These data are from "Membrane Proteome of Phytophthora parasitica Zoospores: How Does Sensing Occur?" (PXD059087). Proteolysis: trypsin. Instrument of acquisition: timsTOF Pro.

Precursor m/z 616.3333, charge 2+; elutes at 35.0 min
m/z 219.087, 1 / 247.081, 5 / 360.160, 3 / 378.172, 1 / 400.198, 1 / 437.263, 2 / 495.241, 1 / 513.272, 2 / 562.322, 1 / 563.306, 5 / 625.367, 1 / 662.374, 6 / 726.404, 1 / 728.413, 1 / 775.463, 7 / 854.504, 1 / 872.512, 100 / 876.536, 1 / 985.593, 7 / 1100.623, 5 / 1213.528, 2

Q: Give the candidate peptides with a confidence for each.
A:
  MDIPIVSDITK [very high, 99%]

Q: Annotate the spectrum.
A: 872.512 -> y8; 985.593 -> y9; 775.463 -> y7; 662.374 -> y6; 1100.623 -> y10; 563.306 -> y5; 360.160 -> b3; 854.504 -> y8-H2O

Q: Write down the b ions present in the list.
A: b3.

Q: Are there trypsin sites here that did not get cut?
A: Zero missed sites.

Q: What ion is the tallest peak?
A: Ion: y8. m/z: 872.512. Corresponds to the last 8 residues (PIVSDITK), charge 1+.